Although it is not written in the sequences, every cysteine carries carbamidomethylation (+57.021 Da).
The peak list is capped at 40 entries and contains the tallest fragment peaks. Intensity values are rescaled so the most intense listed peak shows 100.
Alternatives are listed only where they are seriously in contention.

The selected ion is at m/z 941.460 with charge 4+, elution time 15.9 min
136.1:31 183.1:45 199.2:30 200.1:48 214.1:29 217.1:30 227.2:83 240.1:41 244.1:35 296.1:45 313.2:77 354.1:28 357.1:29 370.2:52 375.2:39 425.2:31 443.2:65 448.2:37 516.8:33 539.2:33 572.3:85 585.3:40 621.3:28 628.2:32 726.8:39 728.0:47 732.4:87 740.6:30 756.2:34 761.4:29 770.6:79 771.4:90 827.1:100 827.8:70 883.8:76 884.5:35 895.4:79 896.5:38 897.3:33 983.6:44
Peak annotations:
448.2  y3
585.3  y4
732.4  y5
895.4  y6
516.8  y7^2+
827.1  y13^2+
761.4  y12-18^2+
240.1  b2-18
354.1  b3-17
136.1  Y immonium
896.5  y6 M+1
Potential peptides:
#1 EKINAAIQDMPESEEIAQLLSGSYIHYFHCLR - 90%
Modified residues: only the fixed ones
Calculated monoisotopic mass: 3761.8182 Da
Matched intensity: 28%
Cleavages seen: 6 of 31
Neutral mass: 3761.811 Da

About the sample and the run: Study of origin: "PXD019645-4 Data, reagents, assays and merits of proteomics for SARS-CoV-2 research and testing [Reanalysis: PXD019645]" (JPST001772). Enzyme: trypsin. Instrument used: Orbitrap Fusion Lumos. Fragment m/z values are accurate only to about 0.5.